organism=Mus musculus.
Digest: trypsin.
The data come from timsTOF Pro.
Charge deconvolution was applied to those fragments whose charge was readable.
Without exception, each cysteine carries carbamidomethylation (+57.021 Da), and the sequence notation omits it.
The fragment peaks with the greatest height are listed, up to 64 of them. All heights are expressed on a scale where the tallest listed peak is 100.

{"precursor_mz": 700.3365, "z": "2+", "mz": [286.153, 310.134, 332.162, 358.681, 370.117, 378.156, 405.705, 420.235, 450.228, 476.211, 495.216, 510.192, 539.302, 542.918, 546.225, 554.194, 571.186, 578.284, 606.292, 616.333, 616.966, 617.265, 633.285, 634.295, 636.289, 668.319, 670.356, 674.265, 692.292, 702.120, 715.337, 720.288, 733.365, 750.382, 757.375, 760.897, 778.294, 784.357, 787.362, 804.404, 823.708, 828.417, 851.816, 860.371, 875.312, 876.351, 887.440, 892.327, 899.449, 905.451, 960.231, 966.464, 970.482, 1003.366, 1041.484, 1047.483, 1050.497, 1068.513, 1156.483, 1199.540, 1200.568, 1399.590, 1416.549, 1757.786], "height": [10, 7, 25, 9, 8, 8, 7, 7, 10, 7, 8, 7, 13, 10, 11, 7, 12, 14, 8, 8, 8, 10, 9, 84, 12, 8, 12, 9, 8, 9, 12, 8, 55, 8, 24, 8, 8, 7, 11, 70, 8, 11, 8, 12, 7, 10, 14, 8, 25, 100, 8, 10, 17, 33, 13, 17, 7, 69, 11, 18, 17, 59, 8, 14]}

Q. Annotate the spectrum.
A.
y5: 634.30
y6 +V: 733.37
y7 +A: 804.40
y8 +T: 905.45
y9 +Y: 1068.51
y10 +M: 1199.54
b3 +TVM: 332.16
y5-NH3: 617.27
y8-H2O: 887.44
y9-H2O: 1050.50

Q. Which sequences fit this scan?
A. TVMYTAVGSEWR
Conf.: 99%
Not ruled out: -

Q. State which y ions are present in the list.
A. y5, y6, y7, y8, y9 and y10.

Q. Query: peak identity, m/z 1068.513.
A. Peak m/z 1068.513 -> y9: the last 9 residues (YTAVGSEWR), charge 1+.

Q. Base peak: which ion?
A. The peak at m/z 905.451 is the ion y8, which here means the last 8 residues (TAVGSEWR), charge 1+.